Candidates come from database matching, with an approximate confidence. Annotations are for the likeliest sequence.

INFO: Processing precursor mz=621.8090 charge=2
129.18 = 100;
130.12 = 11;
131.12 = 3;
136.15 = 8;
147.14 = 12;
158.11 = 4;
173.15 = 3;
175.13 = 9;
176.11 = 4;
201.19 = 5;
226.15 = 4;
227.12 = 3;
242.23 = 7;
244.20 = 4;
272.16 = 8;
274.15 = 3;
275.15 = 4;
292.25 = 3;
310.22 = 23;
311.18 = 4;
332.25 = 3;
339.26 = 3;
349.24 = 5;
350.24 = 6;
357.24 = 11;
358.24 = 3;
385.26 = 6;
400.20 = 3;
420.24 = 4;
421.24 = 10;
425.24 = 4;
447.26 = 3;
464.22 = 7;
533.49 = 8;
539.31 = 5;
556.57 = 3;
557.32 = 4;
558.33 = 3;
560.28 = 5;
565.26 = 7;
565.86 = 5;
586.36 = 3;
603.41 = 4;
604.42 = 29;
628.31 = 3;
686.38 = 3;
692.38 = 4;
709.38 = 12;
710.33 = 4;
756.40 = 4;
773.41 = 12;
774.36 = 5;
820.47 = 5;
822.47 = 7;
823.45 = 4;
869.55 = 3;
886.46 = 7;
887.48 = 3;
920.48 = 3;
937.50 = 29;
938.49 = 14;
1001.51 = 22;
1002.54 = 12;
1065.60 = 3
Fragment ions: 147.14 -> y1, 310.22 -> y2, 425.24 -> y3, 773.41 -> y6, 886.46 -> y7, 1001.51 -> y8, 565.26 -> y9++, 242.23 -> b2, 357.24 -> b3, 557.32 -> b5, 129.18 -> y1-H2O, 292.25 -> y2-H2O, 756.40 -> y6-NH3, 339.26 -> b3-H2O, 136.15 -> immonium Y, 358.24 -> b3 isotope, 774.36 -> y6 isotope, 887.48 -> y7 isotope, 1002.54 -> y8 isotope
Call: IKDISM(ox)NDYK
Estimated confidence: 99%
Elemental formula: C53H87N13O19S
Calculated mass: 1241.5962 Da
Explained intensity: 47%
Bonds covered: 8 of 9
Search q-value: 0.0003

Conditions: The sample was obtained from Trypanosoma brucei. Experimental condition: strain: procyclic form 29-13; material: mitochondrial extract; extract: streptavidin pulldown of biotinylated proteins; genotype: RESC6-TurboID, RESC14 RNAi. The protease used was trypsin. Tandem mass spectra were obtained on Orbitrap Fusion Lumos by means of HCD fragmentation. MS2 resolution: low (0.5 m/z tolerance).